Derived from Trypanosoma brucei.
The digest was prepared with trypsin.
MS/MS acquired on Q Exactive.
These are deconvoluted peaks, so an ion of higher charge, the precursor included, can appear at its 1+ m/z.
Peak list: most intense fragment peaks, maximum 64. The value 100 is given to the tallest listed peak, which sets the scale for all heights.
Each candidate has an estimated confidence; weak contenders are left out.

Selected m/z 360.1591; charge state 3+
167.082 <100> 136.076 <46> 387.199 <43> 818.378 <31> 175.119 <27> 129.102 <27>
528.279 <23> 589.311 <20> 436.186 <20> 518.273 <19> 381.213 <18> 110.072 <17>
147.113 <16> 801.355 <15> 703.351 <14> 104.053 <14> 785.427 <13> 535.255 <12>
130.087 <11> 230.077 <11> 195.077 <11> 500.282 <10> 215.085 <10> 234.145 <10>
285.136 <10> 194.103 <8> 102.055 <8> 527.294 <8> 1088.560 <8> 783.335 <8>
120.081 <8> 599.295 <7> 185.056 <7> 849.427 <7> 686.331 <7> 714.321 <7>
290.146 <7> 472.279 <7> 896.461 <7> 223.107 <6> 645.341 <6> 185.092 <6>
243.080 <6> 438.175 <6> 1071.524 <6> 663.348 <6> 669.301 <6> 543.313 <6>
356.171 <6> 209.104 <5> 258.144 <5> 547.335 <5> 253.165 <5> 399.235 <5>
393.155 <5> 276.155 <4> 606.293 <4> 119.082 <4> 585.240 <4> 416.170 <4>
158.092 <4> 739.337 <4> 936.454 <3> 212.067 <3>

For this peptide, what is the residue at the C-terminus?
That is lysine (K).

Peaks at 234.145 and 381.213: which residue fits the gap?
Spacing 147.068 -> phenylalanine (F), residue mass 147.068.

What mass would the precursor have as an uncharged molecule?
The calculation (m/z − 1.00728) × 3 returns 1077.455 Da.

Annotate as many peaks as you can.
y1 = 147.113; y2 = 234.145; y3 = 381.213; y4 = 518.273; y5 = 589.311; y6 = 703.351; y7 = 818.378; y1-H2O = 129.102; y1-NH3 = 130.087; y6-NH3 = 686.331; y7-NH3 = 801.355; b2-H2O = 243.080; a1 = 102.055; internal-AHF = 356.171; internal-DNAH = 438.175; imm(M) = 104.053; imm(H) = 110.072; imm(F) = 120.081

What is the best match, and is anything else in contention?
EMDNAHFSK
Estimated confidence: firm